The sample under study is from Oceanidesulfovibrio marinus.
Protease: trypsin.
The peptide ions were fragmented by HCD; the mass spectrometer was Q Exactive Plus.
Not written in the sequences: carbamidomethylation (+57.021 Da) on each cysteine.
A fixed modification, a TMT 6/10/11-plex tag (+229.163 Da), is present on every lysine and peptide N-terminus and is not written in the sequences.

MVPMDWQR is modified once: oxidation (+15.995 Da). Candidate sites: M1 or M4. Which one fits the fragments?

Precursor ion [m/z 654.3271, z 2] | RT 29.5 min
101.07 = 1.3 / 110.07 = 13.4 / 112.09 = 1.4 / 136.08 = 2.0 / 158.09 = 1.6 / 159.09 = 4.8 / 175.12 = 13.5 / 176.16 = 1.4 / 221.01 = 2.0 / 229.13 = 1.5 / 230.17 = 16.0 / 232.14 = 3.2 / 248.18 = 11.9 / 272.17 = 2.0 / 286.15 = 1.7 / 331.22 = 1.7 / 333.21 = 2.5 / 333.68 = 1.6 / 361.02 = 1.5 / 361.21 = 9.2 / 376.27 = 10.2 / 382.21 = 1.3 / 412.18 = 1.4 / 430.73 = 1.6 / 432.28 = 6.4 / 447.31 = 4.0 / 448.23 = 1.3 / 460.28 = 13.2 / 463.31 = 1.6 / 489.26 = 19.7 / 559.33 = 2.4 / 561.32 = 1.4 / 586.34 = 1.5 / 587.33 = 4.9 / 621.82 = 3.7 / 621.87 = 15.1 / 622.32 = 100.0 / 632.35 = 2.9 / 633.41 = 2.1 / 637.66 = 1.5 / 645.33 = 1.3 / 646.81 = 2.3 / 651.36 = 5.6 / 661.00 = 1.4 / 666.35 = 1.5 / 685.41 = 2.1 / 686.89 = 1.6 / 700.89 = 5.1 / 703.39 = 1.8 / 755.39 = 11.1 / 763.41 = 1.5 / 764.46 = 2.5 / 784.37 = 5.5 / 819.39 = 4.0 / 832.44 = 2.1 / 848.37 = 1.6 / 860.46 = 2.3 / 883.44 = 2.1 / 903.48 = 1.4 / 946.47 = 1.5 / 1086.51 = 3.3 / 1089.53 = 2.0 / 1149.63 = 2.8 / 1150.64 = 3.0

M4 is the site: MVPM(+15.99)DWQR. Localization to M4 is in line with b1 at 361.21, b2 at 460.28 and y6 at 848.37; localization to M1 is not.

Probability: 95%
Ion assignments:
175.12 → y1 +R
489.26 → y3 +WQ
848.37 → y6 +PM(+15.99)D
361.21 → b1 +M
460.28 → b2 +V
819.39 → b5 +PM(+15.99)D
158.09 → y1-NH3
286.15 → y2-NH3
784.37 → y6-CH4SO
883.44 → y7-CH4SO
755.39 → b5-CH4SO
333.21 → a1
432.28 → a2
622.32 → parent-CH4SO++
101.07 → immonium Q
112.09 → immonium R-NH3
159.09 → immonium W
230.17 → cleaved tag